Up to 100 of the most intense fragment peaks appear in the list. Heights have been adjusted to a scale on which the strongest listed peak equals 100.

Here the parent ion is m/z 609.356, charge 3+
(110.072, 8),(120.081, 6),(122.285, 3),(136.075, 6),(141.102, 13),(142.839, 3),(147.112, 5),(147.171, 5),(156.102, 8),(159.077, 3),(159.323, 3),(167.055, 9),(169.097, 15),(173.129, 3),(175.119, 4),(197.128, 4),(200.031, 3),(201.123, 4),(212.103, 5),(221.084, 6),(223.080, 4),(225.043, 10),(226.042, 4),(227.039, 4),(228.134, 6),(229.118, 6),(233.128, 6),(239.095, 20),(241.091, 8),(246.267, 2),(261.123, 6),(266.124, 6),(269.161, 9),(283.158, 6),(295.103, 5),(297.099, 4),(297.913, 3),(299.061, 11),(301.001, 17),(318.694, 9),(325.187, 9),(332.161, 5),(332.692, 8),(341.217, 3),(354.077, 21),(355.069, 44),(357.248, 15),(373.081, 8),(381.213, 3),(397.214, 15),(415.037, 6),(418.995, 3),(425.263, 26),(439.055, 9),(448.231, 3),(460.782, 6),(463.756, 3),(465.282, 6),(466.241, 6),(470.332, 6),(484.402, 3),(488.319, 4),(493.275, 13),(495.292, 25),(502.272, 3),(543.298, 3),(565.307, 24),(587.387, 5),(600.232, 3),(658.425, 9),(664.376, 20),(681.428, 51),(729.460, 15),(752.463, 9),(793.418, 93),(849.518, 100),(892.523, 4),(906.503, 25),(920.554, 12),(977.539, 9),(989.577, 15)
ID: HQK[Lactyl]VVEIAPAPNLPIK (probable)
Calculated monoisotopic mass: 1825.0462 Da
Matched intensity: 58%
Bond coverage: 12 of 15
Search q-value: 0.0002
Protein: Pyruvate carboxylase (LOC113202510, A0A6J1S015)
Precursor neutral mass: 1825.046 Da
Order taken from the database: H1-Q2, P11-N12, P14-I15
What each peak is: 147.112 = y1 +K; 357.248 = y3 +PI; 470.332 = y4 +L; 681.428 = y6 +PN; 341.217 = y6^2; 752.463 = y7 +A; 849.518 = y8 +P; 425.263 = y8^2; 920.554 = y9 +A; 460.782 = y9^2; 266.124 = b2 +HQ; 466.241 = b3 +K[Lactyl]; 565.307 = b4 +V; 283.158 = b4^2; 664.376 = b5 +V; 332.692 = b5^2; 793.418 = b6 +E; 397.214 = b6^2; 906.503 = b7 +I; 977.539 = b8 +A; 448.231 = b3-18; 141.102 = int. AP-28; 169.097 = int. AP; 201.123 = int. VE-28; 212.103 = int. PN; 228.134 = int. NL; 229.118 = int. VE; 325.187 = int. PNL; 493.275 = int. PAPNL; 110.072 = immonium H

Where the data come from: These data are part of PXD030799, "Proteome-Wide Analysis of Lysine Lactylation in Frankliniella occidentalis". Source species: Frankliniella sp. BIOUG14947-G11. Survey of lysine lactylation across the proteome of the western flower thrips, a vector of plant viruses. Whole thrips proteins were digested and lactylated peptides were enriched with an anti-lactyllysine antibody; there are no experimental groups. Sample details: material: whole insect; extract: anti-lactyllysine immunoaffinity enrichment. The enzyme used for digestion was trypsin. Instrument: Q Exactive HF; fragmentation: HCD.